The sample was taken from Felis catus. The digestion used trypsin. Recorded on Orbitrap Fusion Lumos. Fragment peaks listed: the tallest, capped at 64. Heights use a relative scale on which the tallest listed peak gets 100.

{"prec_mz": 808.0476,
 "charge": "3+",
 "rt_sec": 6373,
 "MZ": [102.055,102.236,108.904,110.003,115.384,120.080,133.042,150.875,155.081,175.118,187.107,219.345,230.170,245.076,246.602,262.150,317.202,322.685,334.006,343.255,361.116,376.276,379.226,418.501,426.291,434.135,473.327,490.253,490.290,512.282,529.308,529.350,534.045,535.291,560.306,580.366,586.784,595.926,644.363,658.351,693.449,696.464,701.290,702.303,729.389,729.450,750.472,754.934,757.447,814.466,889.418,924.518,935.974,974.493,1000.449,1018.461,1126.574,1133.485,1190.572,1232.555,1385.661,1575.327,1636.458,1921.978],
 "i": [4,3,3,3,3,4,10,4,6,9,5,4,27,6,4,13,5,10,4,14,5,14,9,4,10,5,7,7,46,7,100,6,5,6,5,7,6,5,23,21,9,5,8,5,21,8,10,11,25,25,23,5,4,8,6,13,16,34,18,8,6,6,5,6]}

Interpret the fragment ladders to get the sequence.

The precursor sits at m/z 808.0476 with charge 3+, so the neutral mass is 2421.121 Da.

Reading the y ions from the C-terminus, with water plus a proton (19.018) as the start:
y1 175.118: +156.100 = R
y2 262.150: +87.032 = S
y? 529.308: +267.158 = an unread stretch
y? 658.351: +129.043 = E
y? 729.389: +71.038 = A
y? 889.418: +160.029 = C(+57.02)
y? 1018.461: +129.043 = E
y? 1133.485: +115.024 = D
y? 1232.555: +99.070 = V
MH+ exceeds the last y ion by 1189.57, corresponding to an unread stretch

b series, N-terminal residue first, counted from a proton (1.007):
b1 343.255: +342.248 = L/I with the terminal +229.16
b2 490.290: +147.035 = M(+15.99)
b4 644.363: +154.073 = possibly G + P (order not shown)
b5 757.447: +113.084 = L/I
b6 814.466: +57.019 = G
b7 974.493: +160.027 = C(+57.02)
b9 1190.572: +216.079 = possibly D + T, or E + S (order not shown)

Together the steps give (+229.16)-LM(+15.99)(154.073 Da)LGC(+57.02)(216.079 Da)VDEC(+57.02)AE(267.158 Da)SR, with each open stretch written as its mass. Leu and Ile weigh the same, so both are written L.

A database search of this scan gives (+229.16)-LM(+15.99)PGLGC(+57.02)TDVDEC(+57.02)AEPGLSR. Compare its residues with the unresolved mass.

The gap of 154.073 is PG, calculated 154.074.
The gap of 216.079 is TD, calculated 216.075.
The gap of 267.158 is PGL, calculated 267.158.
Calculated mass 2421.118 Da; observed 2421.121 Da.

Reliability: 0.99
Peak assignments: imm. E 102.06, imm. C(cam) 133.04, internal PG 155.08, y1 175.12, whole tag 230.17, internal DE 245.08, y2 262.15, b1 343.26, internal EC(+57.02)A 361.12, b2-CH4SO 426.29, internal GC(+57.02)TD 434.14, b2 490.29, y5-NH3 512.28, y5 529.31, b4-CH4SO 580.37, b4 644.36, y6 658.35, b5-CH4SO 693.45, y7 729.39, a5 729.45, b6-CH4SO 750.47, b5 757.45, b6 814.47, y8 889.42, b7 974.49, y9-H2O 1000.45, y9 1018.46, b9-CH4SO 1126.57, y10 1133.49, b9 1190.57, y11 1232.56